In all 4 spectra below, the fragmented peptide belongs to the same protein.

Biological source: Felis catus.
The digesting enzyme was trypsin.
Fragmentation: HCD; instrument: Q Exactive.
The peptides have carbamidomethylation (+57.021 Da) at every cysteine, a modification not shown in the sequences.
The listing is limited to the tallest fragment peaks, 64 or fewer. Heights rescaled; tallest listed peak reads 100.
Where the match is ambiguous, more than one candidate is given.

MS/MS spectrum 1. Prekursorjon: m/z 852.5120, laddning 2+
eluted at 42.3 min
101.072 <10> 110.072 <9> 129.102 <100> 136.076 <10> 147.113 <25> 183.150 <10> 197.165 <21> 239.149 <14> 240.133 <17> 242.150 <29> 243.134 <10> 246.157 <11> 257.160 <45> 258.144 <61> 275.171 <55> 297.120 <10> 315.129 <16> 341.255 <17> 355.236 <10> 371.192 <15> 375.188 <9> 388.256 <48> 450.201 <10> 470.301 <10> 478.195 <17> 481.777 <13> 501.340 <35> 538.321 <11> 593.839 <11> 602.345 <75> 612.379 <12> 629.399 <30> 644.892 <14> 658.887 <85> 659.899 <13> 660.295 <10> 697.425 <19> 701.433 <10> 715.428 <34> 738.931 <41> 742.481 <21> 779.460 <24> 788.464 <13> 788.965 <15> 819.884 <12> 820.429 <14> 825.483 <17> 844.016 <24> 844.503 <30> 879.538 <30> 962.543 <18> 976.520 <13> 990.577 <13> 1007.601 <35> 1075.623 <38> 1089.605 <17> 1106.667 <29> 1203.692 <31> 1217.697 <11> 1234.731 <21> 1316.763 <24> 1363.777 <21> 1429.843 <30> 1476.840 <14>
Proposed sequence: KVLEQVQHIQLLQK
Match probability: 99%
What each peak is: 101.072 = immonium Q, 110.072 = immonium H, 129.102 = y1-H2O, 147.113 = y1, 242.150 = internal IQ, 243.134 = internal LE, 257.160 = y2-H2O, 258.144 = y2-NH3, 275.171 = y2, 341.255 = b3, 355.236 = internal IQL, 371.192 = internal LEQ, 388.256 = y3, 470.301 = b4, 481.777 = b8²⁺, 501.340 = y4, 538.321 = b9²⁺, 593.839 = b10-NH3²⁺, 602.345 = b10²⁺, 629.399 = y5, 658.887 = b11²⁺, 697.425 = b6, 715.428 = b12²⁺, 738.931 = y12²⁺, 742.481 = y6, 779.460 = b13²⁺, 788.464 = y13²⁺, 788.965 = y13²⁺ iso1, 825.483 = b7, 879.538 = y7, 962.543 = b8, 990.577 = y8-NH3, 1007.601 = y8, 1075.623 = b9, 1106.667 = y9, 1203.692 = b10, 1217.697 = y10-NH3, 1234.731 = y10, 1316.763 = b11, 1363.777 = y11, 1429.843 = b12, 1476.840 = y12

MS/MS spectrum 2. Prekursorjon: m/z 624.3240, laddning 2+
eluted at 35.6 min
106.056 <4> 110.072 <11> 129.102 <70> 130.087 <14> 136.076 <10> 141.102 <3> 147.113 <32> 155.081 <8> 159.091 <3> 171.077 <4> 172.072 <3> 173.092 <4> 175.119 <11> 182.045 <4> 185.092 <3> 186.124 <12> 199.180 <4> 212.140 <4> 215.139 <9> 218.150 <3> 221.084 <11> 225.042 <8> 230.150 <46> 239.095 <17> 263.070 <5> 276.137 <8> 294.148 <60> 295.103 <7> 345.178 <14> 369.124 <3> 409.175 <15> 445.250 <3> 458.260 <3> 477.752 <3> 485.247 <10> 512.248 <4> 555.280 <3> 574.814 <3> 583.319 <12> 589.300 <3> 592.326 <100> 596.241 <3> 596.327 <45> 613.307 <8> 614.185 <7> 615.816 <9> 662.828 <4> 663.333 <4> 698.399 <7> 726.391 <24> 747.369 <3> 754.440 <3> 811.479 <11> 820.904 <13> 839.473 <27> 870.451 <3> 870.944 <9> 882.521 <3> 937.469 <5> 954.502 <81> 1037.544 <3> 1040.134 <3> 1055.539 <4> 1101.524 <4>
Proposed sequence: NVRDQLIDM[+15.9949]K
Match probability: 99%
What each peak is: 129.102 = y1-H2O, 130.087 = y1-NH3, 147.113 = y1, 186.124 = a2, 230.150 = y2-CH4SO, 276.137 = y2-H2O, 294.148 = y2, 345.178 = y3-CH4SO, 409.175 = y3, 458.260 = y4-CH4SO, 477.752 = b8²⁺, 485.247 = b4, 592.326 = p-CH4SO²⁺, 613.307 = b5, 615.816 = p-NH3²⁺, 698.399 = a6, 726.391 = b6, 811.479 = a7, 839.473 = b7, 937.469 = b8-NH3, 954.502 = b8, 1037.544 = b9-CH4SO, 1101.524 = b9

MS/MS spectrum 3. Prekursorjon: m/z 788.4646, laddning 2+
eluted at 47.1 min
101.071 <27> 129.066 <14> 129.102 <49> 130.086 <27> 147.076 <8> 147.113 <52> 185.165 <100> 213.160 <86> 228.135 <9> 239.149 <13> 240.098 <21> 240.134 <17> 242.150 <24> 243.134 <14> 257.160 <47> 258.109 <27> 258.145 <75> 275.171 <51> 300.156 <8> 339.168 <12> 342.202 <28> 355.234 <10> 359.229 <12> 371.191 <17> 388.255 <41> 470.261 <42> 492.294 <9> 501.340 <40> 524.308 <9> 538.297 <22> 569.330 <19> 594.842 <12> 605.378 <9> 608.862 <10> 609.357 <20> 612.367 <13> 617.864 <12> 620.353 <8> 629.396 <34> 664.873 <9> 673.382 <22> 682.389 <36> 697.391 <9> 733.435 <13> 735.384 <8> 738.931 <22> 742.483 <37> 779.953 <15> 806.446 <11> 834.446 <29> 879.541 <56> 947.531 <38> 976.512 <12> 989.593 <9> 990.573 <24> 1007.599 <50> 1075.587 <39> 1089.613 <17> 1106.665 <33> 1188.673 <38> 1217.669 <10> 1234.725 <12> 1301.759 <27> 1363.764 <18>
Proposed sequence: VLEQVQHIQLLQK
Match probability: 99%
What each peak is: 101.071 = immonium Q, 129.102 = y1-H2O, 130.086 = y1-NH3, 147.113 = y1, 185.165 = a2, 213.160 = b2, 228.135 = internal QV, 240.098 = internal EQ-H2O, 242.150 = internal IQ, 243.134 = internal LE, 257.160 = y2-H2O, 258.109 = internal EQ, 258.145 = y2-NH3, 275.171 = y2, 342.202 = b3, 355.234 = internal IQL, 371.191 = internal LEQ, 388.255 = y3, 470.261 = b4, 492.294 = internal HIQL, 501.340 = y4, 538.297 = b9²⁺, 569.330 = b5, 594.842 = b10²⁺, 609.357 = y10-NH3²⁺, 612.367 = y5-NH3, 617.864 = y10²⁺, 629.396 = y5, 673.382 = y11-H2O²⁺, 682.389 = y11²⁺, 697.391 = b6, 738.931 = y12²⁺, 742.483 = y6, 779.953 = p-NH3²⁺, 806.446 = a7, 834.446 = b7, 879.541 = y7, 947.531 = b8, 990.573 = y8-NH3, 1007.599 = y8, 1075.587 = b9, 1106.665 = y9, 1188.673 = b10, 1234.725 = y10, 1301.759 = b11, 1363.764 = y11

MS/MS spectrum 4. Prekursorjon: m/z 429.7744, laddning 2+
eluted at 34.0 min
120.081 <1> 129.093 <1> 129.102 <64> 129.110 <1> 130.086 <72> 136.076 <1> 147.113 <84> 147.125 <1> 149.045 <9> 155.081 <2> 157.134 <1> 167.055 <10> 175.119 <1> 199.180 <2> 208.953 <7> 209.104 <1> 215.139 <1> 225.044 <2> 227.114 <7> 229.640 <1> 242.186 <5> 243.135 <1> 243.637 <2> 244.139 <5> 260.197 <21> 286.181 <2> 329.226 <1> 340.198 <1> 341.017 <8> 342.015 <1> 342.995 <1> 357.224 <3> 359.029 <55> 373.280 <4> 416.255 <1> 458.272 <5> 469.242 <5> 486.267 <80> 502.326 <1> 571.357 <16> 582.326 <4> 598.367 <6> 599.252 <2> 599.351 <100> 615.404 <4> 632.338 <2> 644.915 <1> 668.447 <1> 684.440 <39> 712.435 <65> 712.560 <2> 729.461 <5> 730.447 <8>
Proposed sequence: SRIEILK
Match probability: 99%
What each peak is: 129.102 = y1-H2O, 130.086 = y1-NH3, 147.113 = y1, 215.139 = internal IE-CO, 227.114 = b2-NH3, 242.186 = y2-H2O, 243.135 = internal IE, 243.637 = b4²⁺, 244.139 = b2, 260.197 = y2, 329.226 = a3, 340.198 = b3-NH3, 357.224 = b3, 373.280 = y3, 458.272 = a4, 469.242 = b4-NH3, 486.267 = b4, 502.326 = y4, 571.357 = a5, 582.326 = b5-NH3, 599.351 = b5, 615.404 = y5, 684.440 = a6, 712.435 = b6

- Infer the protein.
  Fibrinogen alpha chain (FGA, A0ABI7Z0H7).

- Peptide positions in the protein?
  SRIEILK (136-142), KVLEQVQHIQLLQK (144-157), VLEQVQHIQLLQK (145-157), NVRDQLIDMK (158-167).

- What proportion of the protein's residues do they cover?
  That is 31 of 901 residues, so 3%.